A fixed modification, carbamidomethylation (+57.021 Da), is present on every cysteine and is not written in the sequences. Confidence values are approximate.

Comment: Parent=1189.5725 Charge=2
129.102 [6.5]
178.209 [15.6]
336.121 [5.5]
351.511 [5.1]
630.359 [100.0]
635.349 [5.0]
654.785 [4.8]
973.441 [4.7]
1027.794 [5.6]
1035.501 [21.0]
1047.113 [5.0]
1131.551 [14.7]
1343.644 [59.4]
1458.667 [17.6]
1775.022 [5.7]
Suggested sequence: IKTEYGDIDPDTGDIDPSTAVR
How sure: uncertain, 60%
Competing matches: n/a
Neutral mass: 2377.130 Da
Interpreted peaks:
- 630.359: y6
- 1131.551: y11
- 1343.644: y13
- 1458.667: y14
- 635.349: b5
- 1035.501: b9
- 336.121: int YGD

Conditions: Species in the dataset: Spodoptera frugiperda and Trichoplusia ni. Sample conditions: strain: High Five; material: cells; extract: tryptic peptides, high pH reversed-phase prefractionated; method: MaxQuant Andromeda peak list, HCD FTMS. The proteins had been digested by trypsin. Note that fragments of known charge are reported as if singly charged.